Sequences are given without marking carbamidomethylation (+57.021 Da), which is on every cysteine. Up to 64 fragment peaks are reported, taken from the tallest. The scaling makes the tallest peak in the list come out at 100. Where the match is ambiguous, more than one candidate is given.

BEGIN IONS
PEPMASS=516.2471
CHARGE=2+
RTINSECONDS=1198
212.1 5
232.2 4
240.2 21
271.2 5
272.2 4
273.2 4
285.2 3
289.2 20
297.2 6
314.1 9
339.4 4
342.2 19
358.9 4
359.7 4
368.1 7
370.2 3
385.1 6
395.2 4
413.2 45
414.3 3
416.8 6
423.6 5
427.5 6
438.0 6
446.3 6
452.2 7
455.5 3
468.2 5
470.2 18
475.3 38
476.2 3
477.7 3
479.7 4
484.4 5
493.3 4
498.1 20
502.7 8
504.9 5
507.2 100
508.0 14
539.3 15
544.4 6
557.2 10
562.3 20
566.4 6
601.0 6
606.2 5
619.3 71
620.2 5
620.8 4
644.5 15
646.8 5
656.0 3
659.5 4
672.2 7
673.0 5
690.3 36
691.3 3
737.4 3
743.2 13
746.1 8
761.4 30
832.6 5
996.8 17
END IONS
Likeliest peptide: GAAAAAGSGEGGR, probability 0.99
Calculated monoisotopic mass: 1030.4792 Da
Bonds covered: 7 of 12
Protein match: Major ampullate spidroin 3B variant 1 (MaSp3B1, A0A8X6QY90)
Residues: 842-854
Taxon: Nephila pilipes
Precursor neutral mass: 1030.480 Da
Cleavage: one end was not made by the enzyme
Stretches of unproven order: G1-A4, G9-E10, G12-R13
Annotation:
| m/z | ion |
|---|---|
| 507.2 | prec-H2O 2+ |
| 619.3 | y7 |
| 413.2 | b6 |
| 475.3 | y5 |
| 690.3 | y8 |
| 761.4 | y9 |
| 562.3 | y6 |
| 289.2 | y3 |
| 342.2 | b5 |
| 470.2 | b7 |
| 539.3 | b8-H2O |
| 743.2 | b10 |
| 557.2 | b8 |
| 314.1 | a5 |
| 620.2 | y7 isotope |
| 395.2 | b6-H2O |
| 232.2 | y2 |
| 476.2 | y5 isotope |
| 414.3 | b6 isotope |
| 691.3 | y8 isotope |

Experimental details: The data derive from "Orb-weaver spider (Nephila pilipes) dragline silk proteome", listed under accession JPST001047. The sample under study is from Nephila pilipes. Experimental condition: material: dragline silk. Peptides were produced with trypsin as the protease. The experiment used LTQ Orbitrap as its mass spectrometer. Expect fragment mass errors of up to 0.5 m/z.